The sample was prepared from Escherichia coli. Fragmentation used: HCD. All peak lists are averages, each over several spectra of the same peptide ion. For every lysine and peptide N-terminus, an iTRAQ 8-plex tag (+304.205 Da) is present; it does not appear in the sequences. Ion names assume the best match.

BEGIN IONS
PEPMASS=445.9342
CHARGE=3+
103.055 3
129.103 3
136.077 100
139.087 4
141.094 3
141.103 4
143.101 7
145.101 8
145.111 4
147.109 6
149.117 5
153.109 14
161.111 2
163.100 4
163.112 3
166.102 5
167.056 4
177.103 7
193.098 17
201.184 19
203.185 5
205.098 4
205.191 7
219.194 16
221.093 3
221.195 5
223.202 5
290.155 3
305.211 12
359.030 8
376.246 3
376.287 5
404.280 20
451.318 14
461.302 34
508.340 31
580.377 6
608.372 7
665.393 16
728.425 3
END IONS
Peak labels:
- immonium Y, 136.077
- internal GF-CO, 177.103
- internal GY-CO, 193.098
- internal GF, 205.098
- internal GY, 221.093
- whole tag, 305.211
- a1+, 376.287
- b1+, 404.280
- y1+, 451.318
- b2+, 461.302
- y2+, 508.340
- a3+, 580.377
- b3+, 608.372
- b4+, 665.393
- y4+, 728.425
Proposed peptide: VGFGYGK
Est. probability: 0.99
PTMs: only the fixed ones
Formula: C49[13C]14H98N14[15N]2O15
Theoretical neutral mass: 1334.7808 Da
Share of listed intensity explained: 65%